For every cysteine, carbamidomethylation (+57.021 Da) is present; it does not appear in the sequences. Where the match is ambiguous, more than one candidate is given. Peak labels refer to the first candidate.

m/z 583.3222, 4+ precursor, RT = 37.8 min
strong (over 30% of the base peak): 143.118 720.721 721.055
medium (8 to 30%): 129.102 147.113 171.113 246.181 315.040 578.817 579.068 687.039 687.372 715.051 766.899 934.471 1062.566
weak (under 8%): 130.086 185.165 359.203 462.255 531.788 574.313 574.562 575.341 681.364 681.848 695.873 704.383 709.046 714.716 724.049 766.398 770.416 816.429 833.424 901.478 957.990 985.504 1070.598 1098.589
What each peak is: 147.113 = y1+, 246.181 = y2+, 462.255 = y4+, 575.341 = y5+, 704.383 = y6+, 833.424 = y7+, 934.471 = y8+, 1062.566 = y9+, 531.788 = y9++, 695.873 = y12++, 901.478 = y17++, 687.039 = y19+++, 720.721 = y20+++, 171.113 = b2+, 770.416 = b8+, 129.102 = y1-H2O+, 130.086 = y1-NH3+, 143.118 = a2+, 578.817 = precursor-H2O++++, 579.068 = precursor-NH3++++, 359.203 = int TTR, 687.372 = y19+++ iso1, 721.055 = y20+++ iso1
Ranked matches:
  GLTTRPGSGLTNIKTEEISEVK (prob. 99%)
Modifications: none | Precursor error: +4.6 ppm | Protein: Amyloid-beta precursor protein (APP, P05067) | Organism: Homo sapiens

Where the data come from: Species: Homo sapiens. The digestion used trypsin. These are HCD spectra.